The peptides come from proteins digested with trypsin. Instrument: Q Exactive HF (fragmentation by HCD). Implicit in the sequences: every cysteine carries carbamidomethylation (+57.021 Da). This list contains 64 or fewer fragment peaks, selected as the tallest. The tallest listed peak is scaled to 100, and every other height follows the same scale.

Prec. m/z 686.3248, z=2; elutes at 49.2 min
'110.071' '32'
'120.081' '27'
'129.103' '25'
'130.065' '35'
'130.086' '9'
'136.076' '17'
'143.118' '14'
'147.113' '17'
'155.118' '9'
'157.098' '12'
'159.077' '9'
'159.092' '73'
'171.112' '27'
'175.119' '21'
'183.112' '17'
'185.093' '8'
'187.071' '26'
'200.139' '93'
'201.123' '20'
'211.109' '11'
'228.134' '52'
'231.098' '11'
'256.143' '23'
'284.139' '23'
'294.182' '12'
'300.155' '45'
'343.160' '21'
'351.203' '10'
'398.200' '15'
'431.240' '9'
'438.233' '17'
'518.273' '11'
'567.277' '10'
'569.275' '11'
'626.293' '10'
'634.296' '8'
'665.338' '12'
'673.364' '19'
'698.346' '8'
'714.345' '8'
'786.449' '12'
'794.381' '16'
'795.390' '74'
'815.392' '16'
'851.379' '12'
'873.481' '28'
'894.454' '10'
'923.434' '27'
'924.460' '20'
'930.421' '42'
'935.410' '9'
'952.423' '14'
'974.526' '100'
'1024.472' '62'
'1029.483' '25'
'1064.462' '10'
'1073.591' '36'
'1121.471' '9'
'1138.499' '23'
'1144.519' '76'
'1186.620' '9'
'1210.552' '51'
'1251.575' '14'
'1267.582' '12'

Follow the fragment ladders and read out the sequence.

At charge 2+, a precursor m/z of 686.3248 gives a neutral mass of 1370.635 Da.

y ions in order from the C-terminus, measured from water plus a proton (19.018):
y1 147.113: +128.095 = K
y3 351.203: +204.090 = perhaps F + G (order unknown)
y4 438.233: +87.030 = S
y5 567.277: +129.044 = E
y6 714.345: +147.068 = F
y7 815.392: +101.047 = T
y8 930.421: +115.029 = D
y9 1029.483: +99.062 = V
y10 1144.519: +115.036 = D
The whole peptide (MH+) lies 227.12 above the last y ion, matching perhaps A + R, or L/I + N, or Q + V (order unknown)

b fragments, read from the N-terminus, starting with one proton (1.007):
b2 228.134: +227.127 = perhaps A + R, or L/I + N, or Q + V (order unknown)
b3 343.160: +115.026 = D

These singly charged ions give only part of the sequence: [gap 227.127]DVDTFES[gap 204.090]K.

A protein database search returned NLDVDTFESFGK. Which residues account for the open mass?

NL weighs 227.127, for the gap of 227.127.
FG weighs 204.090, for the gap of 204.090.
Its calculated mass is 1370.635 Da, and the precursor gives 1370.635.

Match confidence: very high, 98%
Labelled peaks: F immonium (120.081); y1-H2O (129.103); y1-NH3 (130.086); y1 (147.113); a2 (200.139); b2-NH3 (211.109); b2 (228.134); b3 (343.160); y3 (351.203); y4 (438.233); y5 (567.277); y6 (714.345); y7 (815.392); y8 (930.421); y9 (1029.483); y10 (1144.519)
Looks chimeric with: LGETSVNHNNANPWWTEEFSHFK, charge 4, m/z 686.82; its peaks: b2 (171.112); y2 (294.182); b3 (300.155); y3 (431.240); y4 (518.273); y5 (665.338); y6 (794.381); y8 (1024.472); y9 (1210.552); b12 (1251.575)